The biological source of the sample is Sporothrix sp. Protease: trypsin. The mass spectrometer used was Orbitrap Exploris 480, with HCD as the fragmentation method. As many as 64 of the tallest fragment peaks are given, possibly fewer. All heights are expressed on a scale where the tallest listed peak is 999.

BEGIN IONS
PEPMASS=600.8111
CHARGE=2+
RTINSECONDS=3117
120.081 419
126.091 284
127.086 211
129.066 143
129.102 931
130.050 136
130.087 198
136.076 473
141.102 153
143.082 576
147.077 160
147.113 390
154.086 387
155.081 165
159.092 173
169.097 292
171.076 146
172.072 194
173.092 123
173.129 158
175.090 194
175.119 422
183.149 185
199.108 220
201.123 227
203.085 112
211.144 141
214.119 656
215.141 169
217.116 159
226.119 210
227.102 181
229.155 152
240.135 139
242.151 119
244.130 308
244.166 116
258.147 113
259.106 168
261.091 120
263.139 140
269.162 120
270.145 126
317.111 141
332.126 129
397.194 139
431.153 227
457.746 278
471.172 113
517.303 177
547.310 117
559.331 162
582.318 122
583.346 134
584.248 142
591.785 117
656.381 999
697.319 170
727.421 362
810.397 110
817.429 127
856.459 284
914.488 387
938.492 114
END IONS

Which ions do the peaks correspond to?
[(147.11, "y1 +K"), (559.33, "y5"), (656.38, "y6 +P"), (727.42, "y7 +A"), (856.46, "y8 +E"), (143.08, "b2 +AA"), (214.12, "b3 +A"), (129.10, "y1-18"), (130.09, "y1-17"), (332.13, "AME internal"), (397.19, "PPAM internal")]

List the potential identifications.
AAAMEAPPAMLK [very high]